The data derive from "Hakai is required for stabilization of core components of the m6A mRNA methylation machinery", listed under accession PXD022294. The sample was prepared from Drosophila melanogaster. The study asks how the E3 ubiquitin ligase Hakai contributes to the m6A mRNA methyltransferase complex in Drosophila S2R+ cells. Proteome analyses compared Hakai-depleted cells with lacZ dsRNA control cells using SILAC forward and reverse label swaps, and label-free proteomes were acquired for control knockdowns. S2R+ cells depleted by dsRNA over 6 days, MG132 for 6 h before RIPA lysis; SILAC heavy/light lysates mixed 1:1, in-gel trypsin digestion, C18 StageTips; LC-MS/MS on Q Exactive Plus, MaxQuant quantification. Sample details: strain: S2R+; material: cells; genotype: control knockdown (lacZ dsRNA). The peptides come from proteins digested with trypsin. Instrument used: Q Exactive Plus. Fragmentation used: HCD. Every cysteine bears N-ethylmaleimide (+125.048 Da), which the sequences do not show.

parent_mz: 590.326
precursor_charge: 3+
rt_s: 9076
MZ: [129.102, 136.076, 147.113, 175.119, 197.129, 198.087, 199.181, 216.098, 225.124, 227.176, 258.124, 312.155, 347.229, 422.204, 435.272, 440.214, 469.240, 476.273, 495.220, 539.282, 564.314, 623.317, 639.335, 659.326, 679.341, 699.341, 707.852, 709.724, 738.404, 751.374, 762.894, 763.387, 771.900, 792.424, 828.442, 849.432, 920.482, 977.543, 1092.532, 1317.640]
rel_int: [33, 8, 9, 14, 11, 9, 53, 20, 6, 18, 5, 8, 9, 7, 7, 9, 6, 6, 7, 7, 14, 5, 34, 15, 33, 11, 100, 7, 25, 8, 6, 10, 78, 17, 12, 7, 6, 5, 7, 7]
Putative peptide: IIKPPQGDQIDEFLR, 99%
Modified residues: none
Molecular formula: C80H129N21O24
Monoisotopic mass: 1767.9519 Da
Share of listed intensity explained: 64%
Bond coverage: 11 of 14
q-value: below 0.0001
Protein match: Ribosome biogenesis protein BOP1 homolog (CG5033, Q7K0Y1)
Residues: 186-200
Species: Drosophila melanogaster
Fragment ions: y1 175.119; a2 199.181; b2 227.176; y3 435.272; PPQGD internal 495.220; y4 564.314; y11^2 659.326; y5 679.341; y12-NH3^2 699.341; y12^2 707.852; y13-H2O^2 762.894; y13-NH3^2 763.387; y13^2 771.900; y6 792.424; y14^2 828.442; y7 920.482; b9 977.543; y9 1092.532; y11 1317.640